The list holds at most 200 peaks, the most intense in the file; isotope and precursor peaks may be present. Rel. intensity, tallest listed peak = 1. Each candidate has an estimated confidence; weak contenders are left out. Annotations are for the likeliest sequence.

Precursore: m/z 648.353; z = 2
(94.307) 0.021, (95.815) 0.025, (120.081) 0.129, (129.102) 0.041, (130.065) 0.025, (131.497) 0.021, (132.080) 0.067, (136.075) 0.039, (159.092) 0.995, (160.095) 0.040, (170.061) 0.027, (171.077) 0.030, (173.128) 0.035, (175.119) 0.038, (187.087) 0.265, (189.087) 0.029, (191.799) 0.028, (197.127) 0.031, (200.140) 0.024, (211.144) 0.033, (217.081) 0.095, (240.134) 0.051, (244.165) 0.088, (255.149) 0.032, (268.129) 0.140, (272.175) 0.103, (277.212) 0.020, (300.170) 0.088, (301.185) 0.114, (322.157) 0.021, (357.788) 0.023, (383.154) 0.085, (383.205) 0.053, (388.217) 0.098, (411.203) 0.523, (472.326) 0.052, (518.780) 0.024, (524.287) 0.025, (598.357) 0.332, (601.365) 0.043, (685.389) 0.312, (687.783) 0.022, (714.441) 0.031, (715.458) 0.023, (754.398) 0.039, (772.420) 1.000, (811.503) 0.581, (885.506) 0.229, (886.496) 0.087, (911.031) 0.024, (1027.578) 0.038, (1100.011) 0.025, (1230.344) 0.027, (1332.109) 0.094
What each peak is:
| m/z | ion |
|---|---|
| 129.102 | y1-H2O |
| 159.092 | imm W |
| 160.095 | imm W M+1 |
| 197.127 | a2 |
| 211.144 | int(PL) |
| 244.165 | y2 |
| 272.175 | int(IW-CO) |
| 300.170 | int(IW) |
| 301.185 | y3 |
| 383.205 | a3 |
| 388.217 | y4 |
| 411.203 | b3 |
| 524.287 | b4 |
| 598.357 | y6 |
| 685.389 | y7 |
| 772.420 | y8 |
| 885.506 | y9 |
Hits:
1. [-17.0265]-QIWLSSPLSGPK (near certain)
Chemical formula: C61H94N14O17
Explained intensity: 63%
Measured neutral mass: 1294.691 Da

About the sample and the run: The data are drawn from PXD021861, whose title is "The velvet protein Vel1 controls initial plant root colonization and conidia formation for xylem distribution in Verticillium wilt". This one is from Verticillium dahliae JR2. Experimental condition: strain: JR2; material: mycelium; medium: potato dextrose medium; time: 72 h growth; extract: GFP-Trap affinity pull-down. The proteins underwent trypsin digestion. Spectrometer: Q Exactive HF. The software merged each recognised isotope cluster into one peak at charge 1.